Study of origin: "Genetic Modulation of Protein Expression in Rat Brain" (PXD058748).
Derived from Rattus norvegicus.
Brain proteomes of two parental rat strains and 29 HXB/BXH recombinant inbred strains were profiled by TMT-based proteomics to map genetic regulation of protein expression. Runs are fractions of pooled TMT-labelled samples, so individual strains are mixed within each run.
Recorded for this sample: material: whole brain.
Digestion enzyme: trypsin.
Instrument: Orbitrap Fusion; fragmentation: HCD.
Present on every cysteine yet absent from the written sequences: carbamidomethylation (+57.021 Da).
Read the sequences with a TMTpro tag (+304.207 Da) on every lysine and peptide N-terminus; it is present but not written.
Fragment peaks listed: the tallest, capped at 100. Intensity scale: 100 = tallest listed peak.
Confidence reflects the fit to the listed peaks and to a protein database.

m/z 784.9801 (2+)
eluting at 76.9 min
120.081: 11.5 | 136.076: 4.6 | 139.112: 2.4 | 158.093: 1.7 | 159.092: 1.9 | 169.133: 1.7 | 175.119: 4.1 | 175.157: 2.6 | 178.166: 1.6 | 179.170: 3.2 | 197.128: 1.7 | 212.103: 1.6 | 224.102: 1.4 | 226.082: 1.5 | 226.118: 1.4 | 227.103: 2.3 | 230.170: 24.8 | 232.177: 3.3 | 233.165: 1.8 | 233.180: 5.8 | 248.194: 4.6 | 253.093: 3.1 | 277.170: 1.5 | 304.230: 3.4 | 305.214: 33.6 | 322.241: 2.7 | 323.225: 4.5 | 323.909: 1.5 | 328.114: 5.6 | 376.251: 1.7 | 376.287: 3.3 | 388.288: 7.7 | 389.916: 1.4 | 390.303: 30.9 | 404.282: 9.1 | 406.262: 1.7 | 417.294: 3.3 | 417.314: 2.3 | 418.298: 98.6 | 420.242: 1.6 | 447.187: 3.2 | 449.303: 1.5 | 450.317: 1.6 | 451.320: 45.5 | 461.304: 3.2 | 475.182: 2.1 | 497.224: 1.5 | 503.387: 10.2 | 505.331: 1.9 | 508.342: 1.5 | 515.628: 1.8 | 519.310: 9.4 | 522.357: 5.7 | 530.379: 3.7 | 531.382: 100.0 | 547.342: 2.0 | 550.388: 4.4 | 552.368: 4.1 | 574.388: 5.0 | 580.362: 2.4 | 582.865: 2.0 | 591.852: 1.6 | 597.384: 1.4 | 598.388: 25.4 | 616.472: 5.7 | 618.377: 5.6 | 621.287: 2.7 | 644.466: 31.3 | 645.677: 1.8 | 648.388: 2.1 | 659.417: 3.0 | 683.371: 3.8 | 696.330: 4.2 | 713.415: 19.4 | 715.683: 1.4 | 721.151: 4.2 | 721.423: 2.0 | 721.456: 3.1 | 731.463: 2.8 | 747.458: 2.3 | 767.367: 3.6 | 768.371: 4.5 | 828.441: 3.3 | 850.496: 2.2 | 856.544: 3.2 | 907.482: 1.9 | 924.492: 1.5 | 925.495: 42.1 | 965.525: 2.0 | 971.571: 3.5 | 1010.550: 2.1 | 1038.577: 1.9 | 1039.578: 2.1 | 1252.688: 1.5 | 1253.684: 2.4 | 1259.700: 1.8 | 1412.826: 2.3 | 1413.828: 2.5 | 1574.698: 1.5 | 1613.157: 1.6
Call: LLIPDDFK (0.50); or LLLPDDFK (0.50)
Fragment annotation for the first candidate: [(120.081, "imm. F"), (305.214, "intact tag"), (328.114, "PDD internal"), (390.303, "a1"), (418.298, "b1"), (451.320, "y1"), (475.182, "PDDF internal"), (503.387, "a2"), (531.382, "b2"), (598.388, "y2"), (616.472, "a3"), (644.466, "b3"), (713.415, "y3"), (828.441, "y4"), (856.544, "b5"), (907.482, "y5-H2O"), (925.495, "y5"), (971.571, "b6"), (1038.577, "y6"), (1039.578, "y6 isotope")]